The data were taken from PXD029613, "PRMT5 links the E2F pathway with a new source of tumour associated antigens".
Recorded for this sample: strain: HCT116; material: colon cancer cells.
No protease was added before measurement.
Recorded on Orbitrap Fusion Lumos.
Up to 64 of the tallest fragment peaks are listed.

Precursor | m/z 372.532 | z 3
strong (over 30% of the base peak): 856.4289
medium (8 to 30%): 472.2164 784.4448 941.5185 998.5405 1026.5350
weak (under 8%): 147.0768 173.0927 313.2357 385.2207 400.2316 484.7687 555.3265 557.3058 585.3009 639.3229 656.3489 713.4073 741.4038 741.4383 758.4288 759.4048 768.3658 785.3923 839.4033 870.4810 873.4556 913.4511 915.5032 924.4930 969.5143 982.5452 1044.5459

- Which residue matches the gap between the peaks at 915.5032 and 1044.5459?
  The observed gap, 129.0427, agrees with the residue mass of glutamate (E), 129.0426.

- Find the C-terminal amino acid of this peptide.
  It is alanine (A).

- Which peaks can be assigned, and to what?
  * 147.0768 = y2
* 759.4048 = y7
* 915.5032 = y8
* 1044.5459 = y9
* 472.2164 = b4
* 585.3009 = b5
* 741.4038 = b6
* 856.4289 = b7
* 969.5143 = b8
* 1026.5350 = b9
* 839.4033 = b7-NH3
* 173.0927 = a2
* 557.3058 = a5
* 713.4073 = a6
* 941.5185 = a8
* 998.5405 = a9
* 385.2207 = int. RDL

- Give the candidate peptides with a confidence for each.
  AERDLRDIGA (confidence 99%)

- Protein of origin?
  Protein strawberry notch homolog 1 (SBNO1, A3KN83), residues 359 to 368.